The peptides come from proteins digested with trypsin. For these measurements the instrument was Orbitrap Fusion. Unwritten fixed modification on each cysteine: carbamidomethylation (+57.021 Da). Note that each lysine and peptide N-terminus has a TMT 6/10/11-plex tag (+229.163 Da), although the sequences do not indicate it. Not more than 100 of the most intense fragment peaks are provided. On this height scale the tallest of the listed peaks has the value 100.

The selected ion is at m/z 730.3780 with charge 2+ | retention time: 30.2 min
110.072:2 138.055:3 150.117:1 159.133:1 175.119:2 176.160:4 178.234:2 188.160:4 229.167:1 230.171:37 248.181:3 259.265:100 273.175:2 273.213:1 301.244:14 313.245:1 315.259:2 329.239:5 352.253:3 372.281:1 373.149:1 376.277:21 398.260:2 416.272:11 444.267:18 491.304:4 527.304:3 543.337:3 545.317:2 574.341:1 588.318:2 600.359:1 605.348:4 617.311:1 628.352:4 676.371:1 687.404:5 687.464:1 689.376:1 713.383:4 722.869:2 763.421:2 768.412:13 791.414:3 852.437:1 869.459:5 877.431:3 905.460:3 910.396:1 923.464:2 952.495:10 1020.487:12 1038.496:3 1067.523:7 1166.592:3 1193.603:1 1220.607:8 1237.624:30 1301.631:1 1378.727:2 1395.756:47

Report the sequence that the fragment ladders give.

Precursor at m/z 730.3780 and 2+, hence neutral mass 1458.741 Da.

Series: y; read from: C-terminus; start: water plus a proton (19.018):
y1 376.277: +357.259 = K(+229.16)
y2 491.304: +115.027 = D
y3 605.348: +114.044 = N
y4 768.412: +163.064 = Y
y5 869.459: +101.047 = T
Going from the last y ion to the whole peptide (MH+): 590.29 = a stretch of undetermined residues

b ions: N-terminus first, starting mass one proton (1.007):
b1 329.239: +328.232 = V with the terminal +229.16
b2 444.267: +115.028 = D

Given the precursor mass, the b ion at 444.267 and the y ion at 869.459 break bonds that are 147.03 apart: M(+15.99)

The spectrum matches VDM(+15.99)TYNDK, whose calculated mass is 1458.743 Da.

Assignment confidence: 0.99
Peak annotations: 230.171 is whole tag; 301.244 is a1; 329.239 is b1; 376.277 is y1; 416.272 is a2; 444.267 is b2; 491.304 is y2; 527.304 is b3-CH4SO; 588.318 is y3-NH3; 605.348 is y3; 628.352 is b4-CH4SO; 768.412 is y4; 791.414 is b5-CH4SO; 852.437 is y5-NH3; 869.459 is y5; 905.460 is b6-CH4SO; 952.495 is y6-CH4SO; 1020.487 is b7-CH4SO; 1067.523 is y7-CH4SO